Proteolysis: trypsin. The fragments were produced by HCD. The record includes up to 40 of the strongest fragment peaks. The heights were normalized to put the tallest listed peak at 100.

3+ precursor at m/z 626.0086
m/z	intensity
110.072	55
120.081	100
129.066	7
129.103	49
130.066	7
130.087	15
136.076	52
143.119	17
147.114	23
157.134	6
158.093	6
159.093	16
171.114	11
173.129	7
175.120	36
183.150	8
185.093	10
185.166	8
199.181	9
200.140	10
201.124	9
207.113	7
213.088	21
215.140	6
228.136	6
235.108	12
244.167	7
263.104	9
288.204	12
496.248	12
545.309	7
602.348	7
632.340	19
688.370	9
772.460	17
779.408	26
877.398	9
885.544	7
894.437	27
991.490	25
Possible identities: {"ILHHTIGLPDFSQELR": 0.75, "ILHHTIGIPDFSQELR": 0.20}
Neutral mass: 1875.004 Da
Fragment ions (first sequence):
mz,ion
110.072,immonium H
120.081,immonium F
143.119,int. IG-CO
158.093,y1-NH3
171.114,int. IG
175.120,y1
185.093,int. PD-CO
199.181,a2
207.113,int. FS-CO
213.088,int. PD
215.140,int. TI
235.108,int. FS
263.104,int. DF
288.204,y2
496.248,y8^2
545.309,y4
602.348,b5
632.340,y5
688.370,y12^2
772.460,b7
779.408,y6
885.544,b8
894.437,y7
991.490,y8